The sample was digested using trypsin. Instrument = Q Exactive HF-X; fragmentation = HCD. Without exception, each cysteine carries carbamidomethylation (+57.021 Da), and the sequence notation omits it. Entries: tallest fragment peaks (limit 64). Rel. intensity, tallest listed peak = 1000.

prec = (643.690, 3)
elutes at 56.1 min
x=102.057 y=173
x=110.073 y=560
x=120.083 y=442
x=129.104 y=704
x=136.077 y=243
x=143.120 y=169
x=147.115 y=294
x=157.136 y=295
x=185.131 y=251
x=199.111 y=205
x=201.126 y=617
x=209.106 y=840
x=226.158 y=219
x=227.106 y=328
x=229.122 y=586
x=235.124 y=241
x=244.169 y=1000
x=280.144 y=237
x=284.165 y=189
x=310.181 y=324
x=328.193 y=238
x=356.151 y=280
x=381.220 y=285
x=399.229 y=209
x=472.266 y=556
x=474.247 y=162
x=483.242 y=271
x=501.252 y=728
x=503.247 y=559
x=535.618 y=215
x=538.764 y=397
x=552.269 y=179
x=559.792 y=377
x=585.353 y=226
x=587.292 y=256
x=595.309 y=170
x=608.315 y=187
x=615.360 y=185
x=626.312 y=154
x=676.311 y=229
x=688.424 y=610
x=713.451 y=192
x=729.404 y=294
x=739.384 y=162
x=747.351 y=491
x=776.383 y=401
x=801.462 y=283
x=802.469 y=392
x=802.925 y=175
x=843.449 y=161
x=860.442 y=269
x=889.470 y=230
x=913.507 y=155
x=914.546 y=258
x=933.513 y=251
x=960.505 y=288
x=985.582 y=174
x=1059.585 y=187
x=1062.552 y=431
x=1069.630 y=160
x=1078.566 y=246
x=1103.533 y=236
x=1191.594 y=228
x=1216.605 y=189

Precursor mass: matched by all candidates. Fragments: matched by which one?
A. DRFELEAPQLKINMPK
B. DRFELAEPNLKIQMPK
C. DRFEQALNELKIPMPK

Candidate C: DRFEQALNELKIPMPK. b and y ions that find a matching peak: 3 for A, 3 for B and 13 for C.

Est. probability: 0.99
What each peak is: 102.057 -> immonium E | 120.083 -> immonium F | 129.104 -> y1-H2O | 147.115 -> y1 | 226.158 -> y2-H2O | 244.169 -> y2 | 472.266 -> y4 | 552.269 -> b9++ | 585.353 -> y5 | 676.311 -> b5 | 713.451 -> y6 | 729.404 -> b12++ | 747.351 -> b6 | 843.449 -> b14++ | 860.442 -> b7 | 1069.630 -> y9 | 1103.533 -> b9 | 1216.605 -> b10